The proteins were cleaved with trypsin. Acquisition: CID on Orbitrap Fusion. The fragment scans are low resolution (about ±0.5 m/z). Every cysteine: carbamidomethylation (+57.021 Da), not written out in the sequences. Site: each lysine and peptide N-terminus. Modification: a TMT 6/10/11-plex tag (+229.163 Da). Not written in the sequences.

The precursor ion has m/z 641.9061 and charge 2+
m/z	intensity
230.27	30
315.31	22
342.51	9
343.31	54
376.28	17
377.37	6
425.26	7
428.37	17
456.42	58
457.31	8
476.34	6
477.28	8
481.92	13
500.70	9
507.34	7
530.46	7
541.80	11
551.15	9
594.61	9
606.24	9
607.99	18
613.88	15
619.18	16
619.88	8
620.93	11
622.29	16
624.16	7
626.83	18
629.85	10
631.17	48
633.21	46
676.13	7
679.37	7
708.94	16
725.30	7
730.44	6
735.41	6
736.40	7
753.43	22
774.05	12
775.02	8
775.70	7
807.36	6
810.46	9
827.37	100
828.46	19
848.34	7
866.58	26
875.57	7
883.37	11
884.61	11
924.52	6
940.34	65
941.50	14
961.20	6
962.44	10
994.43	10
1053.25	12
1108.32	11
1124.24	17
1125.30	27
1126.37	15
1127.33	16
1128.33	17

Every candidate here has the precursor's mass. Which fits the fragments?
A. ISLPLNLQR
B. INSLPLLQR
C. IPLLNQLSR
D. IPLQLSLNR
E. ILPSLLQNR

ILPSLLQNR, choice E.

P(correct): 99%
Ions assigned:
530.46: y4
730.44: y6 +SL
827.37: y7 +P
940.34: y8 +L
343.31: b1 +I
456.42: b2 +L
753.43: b5 +PSL
866.58: b6 +L
994.43: b7 +Q
810.46: y7-NH3
622.29: b4-H2O
735.41: b5-H2O
315.31: a1
428.37: a2
633.21: precursor-H2O^2
457.31: b2+i
828.46: y7+i
941.50: y8+i